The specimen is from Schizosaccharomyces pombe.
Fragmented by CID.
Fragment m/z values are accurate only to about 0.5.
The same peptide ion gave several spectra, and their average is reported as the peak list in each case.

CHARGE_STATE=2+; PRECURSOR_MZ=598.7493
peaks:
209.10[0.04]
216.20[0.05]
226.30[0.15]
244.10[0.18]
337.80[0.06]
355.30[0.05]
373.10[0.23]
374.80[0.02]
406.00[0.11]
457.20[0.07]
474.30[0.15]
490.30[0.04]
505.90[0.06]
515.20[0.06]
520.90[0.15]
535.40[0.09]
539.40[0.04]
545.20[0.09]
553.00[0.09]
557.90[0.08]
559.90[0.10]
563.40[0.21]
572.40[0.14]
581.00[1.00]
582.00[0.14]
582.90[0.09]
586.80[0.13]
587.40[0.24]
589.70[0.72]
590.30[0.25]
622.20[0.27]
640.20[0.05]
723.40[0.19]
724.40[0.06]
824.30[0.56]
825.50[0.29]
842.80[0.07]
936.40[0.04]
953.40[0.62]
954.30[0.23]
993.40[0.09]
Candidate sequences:
* NEETTTDSDGK 99%
Modified residues: none; Formula: C45H73N13O25; Monoisotopic mass: 1195.4841 Da; Matched intensity: 47%; Backbone bonds with an ion: 5 of 10; Source protein: Vacuolar protein sorting-associated protein 1 (vps1, Q9URZ5); Location: 79-89; Taxon: Schizosaccharomyces pombe; Residues whose order the peaks leave open: N1-E2, T6-D9, G10-K11
Peak assignments: 216.20 a2 | 244.10 b2 | 373.10 b3 | 457.20 b4-17 | 474.30 b4 | 589.70 parent-18(2+) | 622.20 y6 | 723.40 y7 | 724.40 y7 iso1 | 824.30 y8 | 936.40 y9-17 | 953.40 y9 | 954.30 y9 iso1 | 993.40 b9